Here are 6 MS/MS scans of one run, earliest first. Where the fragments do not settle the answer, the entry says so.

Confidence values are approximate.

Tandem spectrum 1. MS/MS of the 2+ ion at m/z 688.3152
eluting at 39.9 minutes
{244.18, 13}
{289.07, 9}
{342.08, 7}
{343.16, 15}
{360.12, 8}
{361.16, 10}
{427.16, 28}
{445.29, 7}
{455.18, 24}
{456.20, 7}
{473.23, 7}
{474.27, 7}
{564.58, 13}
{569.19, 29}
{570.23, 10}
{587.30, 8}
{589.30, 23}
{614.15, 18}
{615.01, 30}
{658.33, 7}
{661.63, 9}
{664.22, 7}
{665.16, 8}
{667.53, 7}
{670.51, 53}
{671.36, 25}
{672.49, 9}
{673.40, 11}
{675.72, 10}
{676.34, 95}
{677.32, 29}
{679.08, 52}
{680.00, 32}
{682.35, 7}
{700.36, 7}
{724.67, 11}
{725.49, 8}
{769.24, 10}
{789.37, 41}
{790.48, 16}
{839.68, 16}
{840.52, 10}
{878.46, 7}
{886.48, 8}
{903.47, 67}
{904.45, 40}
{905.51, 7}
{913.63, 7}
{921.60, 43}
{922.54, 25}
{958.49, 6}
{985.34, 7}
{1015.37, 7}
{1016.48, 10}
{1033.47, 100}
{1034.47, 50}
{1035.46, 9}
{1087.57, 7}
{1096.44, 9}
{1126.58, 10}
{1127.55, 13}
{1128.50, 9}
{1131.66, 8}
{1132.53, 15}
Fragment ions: 244.18 y2, 474.27 y4, 589.30 y5, 676.34 y6, 789.37 y7, 903.47 y8, 1016.48 y9, 1131.66 y10, 360.12 b3, 473.23 b4, 587.30 b5, 700.36 b6, 1132.53 b10, 658.33 y6-H2O, 886.48 y8-NH3, 342.08 b3-H2O, 343.16 b3-NH3, 455.18 b4-H2O, 569.19 b5-H2O, 682.35 b6-H2O, 985.34 b9-H2O, 445.29 a4, 679.08 parent-H2O++, 677.32 y6 13C, 790.48 y7 13C, 904.45 y8 13C
Peptide candidates:
* EN(deam)DINLSDTEPK (fairly confident, 95%)
Chemical formula: C56H90N14O26
Bonds covered: 8 of 11
Taxon: Clostridioides difficile

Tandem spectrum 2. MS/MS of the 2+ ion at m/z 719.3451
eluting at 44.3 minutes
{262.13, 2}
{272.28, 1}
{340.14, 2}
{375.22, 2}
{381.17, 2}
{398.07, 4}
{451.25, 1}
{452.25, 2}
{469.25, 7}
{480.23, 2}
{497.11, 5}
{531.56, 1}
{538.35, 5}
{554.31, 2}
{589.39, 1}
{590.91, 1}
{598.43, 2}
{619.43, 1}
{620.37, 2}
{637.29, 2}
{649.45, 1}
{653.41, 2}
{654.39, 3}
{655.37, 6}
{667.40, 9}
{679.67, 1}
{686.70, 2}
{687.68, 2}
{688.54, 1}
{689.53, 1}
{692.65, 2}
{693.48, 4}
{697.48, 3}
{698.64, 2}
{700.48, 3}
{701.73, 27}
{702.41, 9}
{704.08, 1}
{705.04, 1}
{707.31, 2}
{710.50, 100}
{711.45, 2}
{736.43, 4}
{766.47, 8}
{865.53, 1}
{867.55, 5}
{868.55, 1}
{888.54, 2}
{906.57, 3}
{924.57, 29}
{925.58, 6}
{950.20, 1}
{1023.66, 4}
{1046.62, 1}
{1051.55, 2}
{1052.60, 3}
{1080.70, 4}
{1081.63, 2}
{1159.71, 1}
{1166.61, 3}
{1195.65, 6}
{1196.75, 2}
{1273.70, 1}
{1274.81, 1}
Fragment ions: 375.22 y3, 538.35 y4, 667.40 y5, 766.47 y6, 867.55 y7, 924.57 y8, 1023.66 y9, 1080.70 y10, 1195.65 y11, 598.43 y11++, 906.57 y8-H2O, 398.07 b4-NH3, 554.31 b6-NH3, 654.39 b7-H2O, 710.50 parent-H2O++, 868.55 y7 13C, 925.58 y8 13C, 1081.63 y10 13C, 1196.75 y11 13C
Peptide candidates:
* QNN(deam)GVGTVEYLDK (fairly confident, 95%)
Chemical formula: C61H96N16O24
Bonds covered: 9 of 12
Taxon: Clostridioides difficile

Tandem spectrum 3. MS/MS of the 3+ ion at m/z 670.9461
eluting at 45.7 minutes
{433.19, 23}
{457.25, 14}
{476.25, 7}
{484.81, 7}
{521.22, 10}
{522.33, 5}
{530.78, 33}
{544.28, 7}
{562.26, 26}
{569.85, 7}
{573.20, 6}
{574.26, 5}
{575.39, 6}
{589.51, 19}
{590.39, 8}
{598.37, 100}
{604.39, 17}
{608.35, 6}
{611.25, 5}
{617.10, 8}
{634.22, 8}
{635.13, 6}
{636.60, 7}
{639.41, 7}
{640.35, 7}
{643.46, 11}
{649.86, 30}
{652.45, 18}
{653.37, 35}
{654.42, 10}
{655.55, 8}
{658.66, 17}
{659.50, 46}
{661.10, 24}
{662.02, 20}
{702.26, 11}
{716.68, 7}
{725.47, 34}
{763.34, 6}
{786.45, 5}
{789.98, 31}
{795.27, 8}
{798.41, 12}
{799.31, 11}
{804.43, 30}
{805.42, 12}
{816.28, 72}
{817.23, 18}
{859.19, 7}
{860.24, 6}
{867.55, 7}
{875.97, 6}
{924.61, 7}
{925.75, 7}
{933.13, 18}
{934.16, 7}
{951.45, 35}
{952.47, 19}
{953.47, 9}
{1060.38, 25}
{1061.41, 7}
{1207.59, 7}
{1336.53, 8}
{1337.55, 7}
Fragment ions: 433.19 y4, 562.26 y5, 804.43 y7, 951.45 y8, 476.25 y8++, 598.37 y10++, 573.20 b6, 702.26 b7, 816.28 b8, 457.25 b9++, 1060.38 b10, 530.78 b10++, 1207.59 b11, 604.39 b11++, 1336.53 b12, 725.47 b13++, 789.98 b14++, 875.97 b16++, 933.13 b17++, 544.28 y5-H2O, 786.45 y7-H2O, 589.51 y10-H2O++, 805.42 y7 13C, 817.23 b8 13C, 952.47 y8 13C, 1061.41 b10 13C, 1337.55 b12 13C
Peptide candidates:
* SPASDDENPM(ox)FELEN(deam)GNK (leaning, 80%)
* SPASDDENPM(ox)FELENGN(deam)K (doubtful, 10%)
Taxon: Clostridioides difficile

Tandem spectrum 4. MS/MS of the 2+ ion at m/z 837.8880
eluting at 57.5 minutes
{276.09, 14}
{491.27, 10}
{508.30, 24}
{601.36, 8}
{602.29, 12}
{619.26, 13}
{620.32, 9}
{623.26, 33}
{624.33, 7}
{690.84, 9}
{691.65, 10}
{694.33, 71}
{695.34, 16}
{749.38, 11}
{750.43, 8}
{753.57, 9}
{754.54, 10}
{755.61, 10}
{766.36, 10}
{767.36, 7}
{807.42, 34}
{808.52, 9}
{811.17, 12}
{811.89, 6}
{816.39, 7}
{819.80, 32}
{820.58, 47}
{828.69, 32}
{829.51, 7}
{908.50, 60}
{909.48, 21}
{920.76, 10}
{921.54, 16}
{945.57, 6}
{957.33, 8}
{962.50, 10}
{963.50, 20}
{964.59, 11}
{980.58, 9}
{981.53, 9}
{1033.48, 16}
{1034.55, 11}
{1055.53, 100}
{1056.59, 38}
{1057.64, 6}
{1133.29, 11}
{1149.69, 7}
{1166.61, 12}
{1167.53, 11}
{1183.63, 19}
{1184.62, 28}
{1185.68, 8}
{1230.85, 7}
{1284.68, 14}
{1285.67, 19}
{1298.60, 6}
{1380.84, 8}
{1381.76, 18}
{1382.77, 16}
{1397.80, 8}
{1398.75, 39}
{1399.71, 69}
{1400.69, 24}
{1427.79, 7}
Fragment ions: 508.30 y4, 623.26 y5, 694.33 y6, 807.42 y7, 908.50 y8, 1055.53 y9, 1183.63 y10, 1284.68 y11, 1399.71 y12, 276.09 b2, 620.32 b5, 767.36 b6, 981.53 b8, 1298.60 b11, 1427.79 b12, 491.27 y4-NH3, 1166.61 y10-NH3, 1381.76 y12-H2O, 602.29 b5-H2O, 749.38 b6-H2O, 963.50 b8-H2O, 1149.69 b10-H2O, 828.69 parent-H2O++, 624.33 y5 13C, 695.34 y6 13C, 808.52 y7 13C, 909.48 y8 13C, 964.59 b8-H2O 13C, 1056.59 y9 13C, 1382.77 y12-H2O 13C, 1400.69 y12 13C
Peptide candidates:
* FQN(deam)TQFTIADMETK (leaning, 70%)
* FQNTQ(deam)FTIADMETK (doubtful, 25%)
Taxon: Clostridioides difficile

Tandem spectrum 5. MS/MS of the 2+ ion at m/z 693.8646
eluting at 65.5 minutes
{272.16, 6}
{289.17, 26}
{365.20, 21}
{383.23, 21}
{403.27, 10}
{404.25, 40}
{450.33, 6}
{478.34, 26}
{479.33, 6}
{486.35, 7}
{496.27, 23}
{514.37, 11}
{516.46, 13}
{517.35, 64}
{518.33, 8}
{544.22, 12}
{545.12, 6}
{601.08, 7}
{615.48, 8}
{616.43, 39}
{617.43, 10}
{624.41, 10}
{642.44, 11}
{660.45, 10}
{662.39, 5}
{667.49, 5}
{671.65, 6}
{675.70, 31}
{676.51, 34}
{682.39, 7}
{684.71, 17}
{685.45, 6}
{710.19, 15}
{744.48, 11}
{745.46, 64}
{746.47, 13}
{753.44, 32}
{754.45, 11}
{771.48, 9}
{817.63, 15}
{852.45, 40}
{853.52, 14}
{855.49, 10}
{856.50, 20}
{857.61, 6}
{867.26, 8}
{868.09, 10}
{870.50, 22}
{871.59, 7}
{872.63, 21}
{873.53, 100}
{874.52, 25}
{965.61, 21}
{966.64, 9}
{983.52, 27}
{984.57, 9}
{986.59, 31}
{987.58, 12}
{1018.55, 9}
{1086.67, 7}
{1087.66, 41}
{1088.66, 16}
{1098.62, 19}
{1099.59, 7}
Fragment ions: 289.17 y2, 404.25 y3, 517.35 y4, 616.43 y5, 745.46 y6, 873.53 y7, 986.59 y8, 1087.66 y9, 601.08 y10++, 514.37 b5, 642.44 b6, 771.48 b7, 870.50 b8, 983.52 b9, 1098.62 b10, 855.49 y7-H2O, 856.50 y7-NH3, 383.23 b4-H2O, 496.27 b5-H2O, 624.41 b6-H2O, 753.44 b7-H2O, 852.45 b8-H2O, 965.61 b9-H2O, 486.35 a5, 518.33 y4 13C, 617.43 y5 13C, 746.47 y6 13C, 857.61 y7-NH3 13C, 871.59 b8 13C, 874.52 y7 13C, 966.64 b9-H2O 13C, 984.57 b9 13C, 987.58 y8 13C, 1088.66 y9 13C, 1099.59 b10 13C
Peptide candidates:
* EGITLQEVLN(deam)NR (fairly confident, 95%)
Chemical formula: C58H99N17O22
Bonds covered: 9 of 11
Taxon: Clostridioides difficile

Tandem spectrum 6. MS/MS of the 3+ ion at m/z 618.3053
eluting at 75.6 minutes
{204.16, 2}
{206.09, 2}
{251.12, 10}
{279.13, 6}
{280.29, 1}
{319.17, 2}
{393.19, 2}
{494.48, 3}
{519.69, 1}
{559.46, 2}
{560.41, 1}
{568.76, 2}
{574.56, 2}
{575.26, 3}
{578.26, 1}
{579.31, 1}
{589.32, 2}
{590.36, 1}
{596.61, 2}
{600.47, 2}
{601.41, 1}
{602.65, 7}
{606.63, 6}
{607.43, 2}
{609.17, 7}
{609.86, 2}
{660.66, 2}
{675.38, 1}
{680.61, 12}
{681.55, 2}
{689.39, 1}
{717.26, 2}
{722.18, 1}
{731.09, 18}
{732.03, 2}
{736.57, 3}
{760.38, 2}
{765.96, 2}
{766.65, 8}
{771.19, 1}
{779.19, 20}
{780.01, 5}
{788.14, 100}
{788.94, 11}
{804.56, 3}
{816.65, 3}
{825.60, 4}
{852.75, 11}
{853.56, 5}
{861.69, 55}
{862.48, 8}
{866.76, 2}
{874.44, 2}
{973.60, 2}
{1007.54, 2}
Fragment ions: 804.56 y7, 559.46 y10++, 680.61 y12++, 731.09 y13++, 788.14 y14++, 861.69 y15++, 279.13 b2, 494.48 b4, 736.57 b6, 825.60 b14++, 779.19 y14-H2O++, 852.75 y15-H2O++, 816.65 b14-H2O++, 251.12 a2
Peptide candidates:
* MFNTIEEAIEDIKN(deam)GK (confident, 98%)
Chemical formula: C80H129N19O29S
Bonds covered: 7 of 15
Taxon: Clostridioides difficile

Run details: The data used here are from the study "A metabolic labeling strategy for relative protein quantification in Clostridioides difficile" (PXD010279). The biological material was derived from Clostridioides difficile 630. Cytosolic protein from sonicated cells, 14N sample mixed 1:1 with 15N heavy standard, SDS-PAGE with 10 gel slices, in-gel trypsin digestion, iRT peptides; nanoLC C18 80 min gradient, LTQ Orbitrap Velos Pro, top-20 DDA. Proteins were proteolysed with trypsin. Precursors were fragmented using CID; instrument: LTQ Orbitrap Velos. The fragment scans are low resolution (about ±0.5 m/z).